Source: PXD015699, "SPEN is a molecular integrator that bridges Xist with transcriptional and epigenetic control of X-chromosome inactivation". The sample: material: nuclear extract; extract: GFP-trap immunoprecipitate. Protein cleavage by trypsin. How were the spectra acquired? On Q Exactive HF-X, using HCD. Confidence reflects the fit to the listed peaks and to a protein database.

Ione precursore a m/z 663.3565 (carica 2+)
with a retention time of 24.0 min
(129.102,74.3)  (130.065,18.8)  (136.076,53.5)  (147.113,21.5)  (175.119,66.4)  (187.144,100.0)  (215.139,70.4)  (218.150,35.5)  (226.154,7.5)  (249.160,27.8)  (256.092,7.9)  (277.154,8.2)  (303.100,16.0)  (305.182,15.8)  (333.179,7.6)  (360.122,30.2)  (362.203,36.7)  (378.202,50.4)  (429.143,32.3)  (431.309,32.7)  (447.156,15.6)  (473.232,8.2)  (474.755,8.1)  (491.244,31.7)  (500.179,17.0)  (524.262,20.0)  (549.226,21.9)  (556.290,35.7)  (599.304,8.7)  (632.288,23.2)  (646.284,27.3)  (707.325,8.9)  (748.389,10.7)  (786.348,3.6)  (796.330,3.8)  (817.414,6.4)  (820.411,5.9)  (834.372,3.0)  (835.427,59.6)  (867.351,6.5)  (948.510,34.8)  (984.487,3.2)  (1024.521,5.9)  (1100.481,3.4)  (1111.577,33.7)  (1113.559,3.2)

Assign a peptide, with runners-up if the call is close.
TLYISDSDKRK
Estimated confidence: 0.99

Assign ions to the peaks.
187.144 (a2) | 129.102 (y1-H2O) | 215.139 (b2) | 835.427 (y7) | 136.076 (Imm-Y) | 378.202 (b3) | 556.290 (y9 2+) | 948.510 (y8) | 1111.577 (y9) | 431.309 (y3) | 249.160 (int. LY-CO) | 147.113 (y1) | 748.389 (y6) | 277.154 (int. LY) | 474.755 (y8 2+) | 817.414 (y7-H2O)

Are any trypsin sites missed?
Uncut after K9 and R10; total 2.

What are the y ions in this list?
y1, y3, y6, y7, y8 and y9.